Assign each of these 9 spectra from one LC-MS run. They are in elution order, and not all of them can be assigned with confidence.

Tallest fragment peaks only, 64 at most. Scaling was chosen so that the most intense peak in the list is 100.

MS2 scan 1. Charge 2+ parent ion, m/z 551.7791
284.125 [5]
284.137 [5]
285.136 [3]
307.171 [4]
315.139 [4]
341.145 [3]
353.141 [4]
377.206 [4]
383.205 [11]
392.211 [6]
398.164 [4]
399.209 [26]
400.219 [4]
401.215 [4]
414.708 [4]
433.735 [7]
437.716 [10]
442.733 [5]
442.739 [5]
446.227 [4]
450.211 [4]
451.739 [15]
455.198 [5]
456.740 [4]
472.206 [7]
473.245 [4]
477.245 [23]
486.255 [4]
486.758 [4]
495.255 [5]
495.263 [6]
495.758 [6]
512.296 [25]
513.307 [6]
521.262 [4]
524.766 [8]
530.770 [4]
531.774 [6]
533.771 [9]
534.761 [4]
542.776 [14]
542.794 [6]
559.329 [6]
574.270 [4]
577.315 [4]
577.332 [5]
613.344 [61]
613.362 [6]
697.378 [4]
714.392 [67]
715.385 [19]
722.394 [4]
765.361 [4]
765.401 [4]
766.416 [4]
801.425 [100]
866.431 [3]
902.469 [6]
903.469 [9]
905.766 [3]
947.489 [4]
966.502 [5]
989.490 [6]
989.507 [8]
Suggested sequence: no reliable match

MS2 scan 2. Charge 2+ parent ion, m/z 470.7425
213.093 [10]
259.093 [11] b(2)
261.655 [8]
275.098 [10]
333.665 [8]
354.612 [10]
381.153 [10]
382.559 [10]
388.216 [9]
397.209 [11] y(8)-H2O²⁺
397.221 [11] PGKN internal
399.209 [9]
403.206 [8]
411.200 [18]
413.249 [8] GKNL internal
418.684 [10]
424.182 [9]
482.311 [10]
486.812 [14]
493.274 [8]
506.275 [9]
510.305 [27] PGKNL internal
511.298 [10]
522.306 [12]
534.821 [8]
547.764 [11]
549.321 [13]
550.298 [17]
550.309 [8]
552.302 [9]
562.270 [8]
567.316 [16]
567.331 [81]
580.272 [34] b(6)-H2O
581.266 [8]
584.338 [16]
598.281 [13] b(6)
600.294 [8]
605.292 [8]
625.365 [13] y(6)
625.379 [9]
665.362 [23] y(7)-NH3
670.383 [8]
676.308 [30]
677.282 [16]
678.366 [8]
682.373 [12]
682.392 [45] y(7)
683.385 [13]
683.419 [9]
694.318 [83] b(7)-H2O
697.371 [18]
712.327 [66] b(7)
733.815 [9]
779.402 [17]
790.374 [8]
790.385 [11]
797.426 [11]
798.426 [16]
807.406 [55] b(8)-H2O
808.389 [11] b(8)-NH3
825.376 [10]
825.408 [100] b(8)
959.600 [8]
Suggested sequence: EEGPGKNLP
Confidence: 0.95
Next best: -
From protein: Cytochrome c oxidase subunit 7C, mitochondrial (Cox7c, P17665)
Residues: 20-28

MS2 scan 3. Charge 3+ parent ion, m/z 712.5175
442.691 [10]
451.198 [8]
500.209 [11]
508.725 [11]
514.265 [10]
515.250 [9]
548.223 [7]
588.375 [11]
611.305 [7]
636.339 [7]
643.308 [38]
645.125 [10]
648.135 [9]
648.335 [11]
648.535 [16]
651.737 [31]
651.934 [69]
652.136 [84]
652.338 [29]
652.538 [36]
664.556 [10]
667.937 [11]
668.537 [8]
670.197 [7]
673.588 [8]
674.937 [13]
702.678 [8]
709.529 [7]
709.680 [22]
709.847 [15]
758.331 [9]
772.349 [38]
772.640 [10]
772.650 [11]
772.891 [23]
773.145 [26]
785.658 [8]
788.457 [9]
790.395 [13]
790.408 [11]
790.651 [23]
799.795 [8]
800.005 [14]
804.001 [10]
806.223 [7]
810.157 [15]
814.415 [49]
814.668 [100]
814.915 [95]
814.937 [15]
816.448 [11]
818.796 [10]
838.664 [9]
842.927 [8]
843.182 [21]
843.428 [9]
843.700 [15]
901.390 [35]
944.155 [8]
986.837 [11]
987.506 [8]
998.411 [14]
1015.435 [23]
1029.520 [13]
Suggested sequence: no reliable match

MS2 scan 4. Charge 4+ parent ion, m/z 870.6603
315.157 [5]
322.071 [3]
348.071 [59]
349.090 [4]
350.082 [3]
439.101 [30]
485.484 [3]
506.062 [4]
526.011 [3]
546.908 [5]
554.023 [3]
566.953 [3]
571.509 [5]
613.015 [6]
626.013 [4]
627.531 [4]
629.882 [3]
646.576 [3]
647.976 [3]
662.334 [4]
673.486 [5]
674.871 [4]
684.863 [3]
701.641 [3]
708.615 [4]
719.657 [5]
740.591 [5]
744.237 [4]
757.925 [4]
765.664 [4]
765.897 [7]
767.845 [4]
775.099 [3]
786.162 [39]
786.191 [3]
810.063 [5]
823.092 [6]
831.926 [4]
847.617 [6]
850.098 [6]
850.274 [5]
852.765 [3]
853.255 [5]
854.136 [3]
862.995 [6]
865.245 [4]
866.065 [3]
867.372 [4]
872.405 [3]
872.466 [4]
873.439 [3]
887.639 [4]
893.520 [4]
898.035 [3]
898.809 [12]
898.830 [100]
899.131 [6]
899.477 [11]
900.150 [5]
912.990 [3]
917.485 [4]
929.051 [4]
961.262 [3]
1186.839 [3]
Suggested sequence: no peptide assigned

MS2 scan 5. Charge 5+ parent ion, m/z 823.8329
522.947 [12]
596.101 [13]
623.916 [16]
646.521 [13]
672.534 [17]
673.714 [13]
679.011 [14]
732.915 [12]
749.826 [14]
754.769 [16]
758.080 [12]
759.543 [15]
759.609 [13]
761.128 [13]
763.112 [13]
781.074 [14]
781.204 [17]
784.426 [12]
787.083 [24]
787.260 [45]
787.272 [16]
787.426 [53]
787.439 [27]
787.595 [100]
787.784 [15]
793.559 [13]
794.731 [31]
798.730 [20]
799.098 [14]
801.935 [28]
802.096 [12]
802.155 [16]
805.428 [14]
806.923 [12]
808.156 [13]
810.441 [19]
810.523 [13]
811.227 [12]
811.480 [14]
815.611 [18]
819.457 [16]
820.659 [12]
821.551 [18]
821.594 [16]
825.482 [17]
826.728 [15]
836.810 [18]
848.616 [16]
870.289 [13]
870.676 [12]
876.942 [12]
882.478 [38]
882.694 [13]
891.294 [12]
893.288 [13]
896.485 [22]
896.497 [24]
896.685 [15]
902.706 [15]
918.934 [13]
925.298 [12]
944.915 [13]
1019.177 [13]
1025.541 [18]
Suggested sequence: no peptide assigned

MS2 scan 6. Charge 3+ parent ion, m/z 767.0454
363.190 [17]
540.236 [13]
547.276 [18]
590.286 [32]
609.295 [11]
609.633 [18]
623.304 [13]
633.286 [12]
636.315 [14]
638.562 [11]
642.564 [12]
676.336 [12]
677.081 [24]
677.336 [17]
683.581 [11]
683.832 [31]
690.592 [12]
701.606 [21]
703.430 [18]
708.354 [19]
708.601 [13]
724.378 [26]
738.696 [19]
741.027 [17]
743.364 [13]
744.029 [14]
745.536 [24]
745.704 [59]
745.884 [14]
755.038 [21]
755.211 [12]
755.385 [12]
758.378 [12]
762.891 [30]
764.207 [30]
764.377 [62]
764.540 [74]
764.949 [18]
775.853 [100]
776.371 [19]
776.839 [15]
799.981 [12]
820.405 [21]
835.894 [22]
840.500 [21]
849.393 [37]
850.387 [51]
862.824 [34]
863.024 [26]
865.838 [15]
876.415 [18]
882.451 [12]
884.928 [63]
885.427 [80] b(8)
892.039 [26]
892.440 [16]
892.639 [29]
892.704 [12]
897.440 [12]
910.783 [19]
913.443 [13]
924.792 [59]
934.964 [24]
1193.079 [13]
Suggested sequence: TLSDLPEESFELSTTTLSSLE
Confidence: 0.35
Next best: another sequence or form (prob. 0.65)

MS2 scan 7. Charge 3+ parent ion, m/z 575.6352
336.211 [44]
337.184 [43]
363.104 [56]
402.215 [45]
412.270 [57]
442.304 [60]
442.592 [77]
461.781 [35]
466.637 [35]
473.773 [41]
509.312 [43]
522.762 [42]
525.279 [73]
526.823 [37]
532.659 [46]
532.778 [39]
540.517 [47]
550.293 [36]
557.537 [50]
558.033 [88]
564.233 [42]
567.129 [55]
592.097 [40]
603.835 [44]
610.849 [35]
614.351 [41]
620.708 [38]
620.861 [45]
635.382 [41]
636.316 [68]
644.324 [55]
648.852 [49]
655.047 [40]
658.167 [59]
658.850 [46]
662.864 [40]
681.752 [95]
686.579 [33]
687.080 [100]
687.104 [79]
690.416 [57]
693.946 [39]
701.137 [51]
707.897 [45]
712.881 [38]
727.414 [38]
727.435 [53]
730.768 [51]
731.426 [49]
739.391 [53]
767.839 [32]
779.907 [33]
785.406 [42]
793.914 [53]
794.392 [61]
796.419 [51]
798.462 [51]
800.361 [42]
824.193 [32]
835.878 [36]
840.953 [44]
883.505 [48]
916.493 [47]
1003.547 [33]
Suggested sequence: none found

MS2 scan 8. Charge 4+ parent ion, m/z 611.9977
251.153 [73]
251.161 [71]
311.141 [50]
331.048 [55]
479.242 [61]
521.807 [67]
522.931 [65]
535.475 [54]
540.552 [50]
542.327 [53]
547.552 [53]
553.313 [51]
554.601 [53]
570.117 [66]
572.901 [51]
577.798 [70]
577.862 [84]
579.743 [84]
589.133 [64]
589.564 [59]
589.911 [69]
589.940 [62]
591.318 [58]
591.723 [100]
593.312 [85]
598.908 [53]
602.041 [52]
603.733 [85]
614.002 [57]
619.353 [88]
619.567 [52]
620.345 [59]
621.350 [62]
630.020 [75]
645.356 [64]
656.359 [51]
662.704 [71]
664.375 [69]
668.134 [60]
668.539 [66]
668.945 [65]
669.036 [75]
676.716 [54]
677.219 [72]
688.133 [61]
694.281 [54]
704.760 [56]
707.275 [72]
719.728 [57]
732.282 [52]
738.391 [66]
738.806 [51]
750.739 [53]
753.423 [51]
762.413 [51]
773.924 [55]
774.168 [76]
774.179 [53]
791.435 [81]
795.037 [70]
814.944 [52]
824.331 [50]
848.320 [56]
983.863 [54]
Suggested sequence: no confident match

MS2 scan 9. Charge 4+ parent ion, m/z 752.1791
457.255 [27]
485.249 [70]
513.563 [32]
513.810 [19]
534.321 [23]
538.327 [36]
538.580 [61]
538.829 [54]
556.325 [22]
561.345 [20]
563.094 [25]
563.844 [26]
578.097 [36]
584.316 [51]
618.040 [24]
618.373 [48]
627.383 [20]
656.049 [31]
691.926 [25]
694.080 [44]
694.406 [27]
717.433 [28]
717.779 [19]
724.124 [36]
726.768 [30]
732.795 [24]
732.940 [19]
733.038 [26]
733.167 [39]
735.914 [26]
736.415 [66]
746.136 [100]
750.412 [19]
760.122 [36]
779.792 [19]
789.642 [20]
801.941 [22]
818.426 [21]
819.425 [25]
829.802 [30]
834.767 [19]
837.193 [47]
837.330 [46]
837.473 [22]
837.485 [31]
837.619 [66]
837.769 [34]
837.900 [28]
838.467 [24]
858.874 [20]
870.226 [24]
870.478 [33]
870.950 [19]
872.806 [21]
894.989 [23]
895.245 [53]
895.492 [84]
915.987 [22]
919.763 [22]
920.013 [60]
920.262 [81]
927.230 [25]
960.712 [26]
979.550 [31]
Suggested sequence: not identified

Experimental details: Species of origin: Mus musculus. Conditions of this sample: material: liver; extract: endogenous peptide extract. Measurement was carried out with no protease digestion. What were the spectra measured on? timsTOF HT.